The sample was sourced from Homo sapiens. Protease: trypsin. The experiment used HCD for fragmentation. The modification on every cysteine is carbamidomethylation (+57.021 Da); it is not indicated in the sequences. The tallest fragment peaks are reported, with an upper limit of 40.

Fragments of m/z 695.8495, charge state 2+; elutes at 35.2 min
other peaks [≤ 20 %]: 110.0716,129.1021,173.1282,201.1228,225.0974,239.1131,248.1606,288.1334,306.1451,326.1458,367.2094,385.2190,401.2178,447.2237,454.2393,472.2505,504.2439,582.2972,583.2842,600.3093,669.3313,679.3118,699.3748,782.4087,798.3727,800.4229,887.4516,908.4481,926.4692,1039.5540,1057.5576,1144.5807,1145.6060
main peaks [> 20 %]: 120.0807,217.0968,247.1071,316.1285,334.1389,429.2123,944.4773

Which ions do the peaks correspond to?
imm. H: 110.0716
imm. F: 120.0807
y1-H2O: 129.1021
internal SL-CO: 173.1282
internal SL: 201.1228
internal SH: 225.0974
internal HT: 239.1131
b2: 247.1071
y2: 248.1606
a3: 306.1451
b3-H2O: 316.1285
internal SHT: 326.1458
b3: 334.1389
y3-H2O: 367.2094
y3: 385.2190
b4-H2O: 429.2123
b4: 447.2237
y4-H2O: 454.2393
y4: 472.2505
b5: 504.2439
y5-H2O: 582.2972
y5-NH3: 583.2842
y5: 600.3093
y6: 699.3748
y7-H2O: 782.4087
y7: 800.4229
y8: 887.4516
y9-H2O: 926.4692
y9: 944.4773
y10-H2O: 1039.5540
y10: 1057.5576

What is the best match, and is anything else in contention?
1. (ac)-GFSLGSTVQSHTK (prob. 0.99)

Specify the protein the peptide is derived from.
Guanylate-binding protein 1 (GBP1, P32455), residues 64 to 76.

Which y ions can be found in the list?
y2, y3, y4, y5, y6, y7, y8, y9 and y10.

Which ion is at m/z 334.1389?
It is b3 at m/z 334.1389: the first 3 residues (GFS), charge 1+.

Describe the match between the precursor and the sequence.
m/z calculated: 695.8517. Resulting error: -3.2 ppm.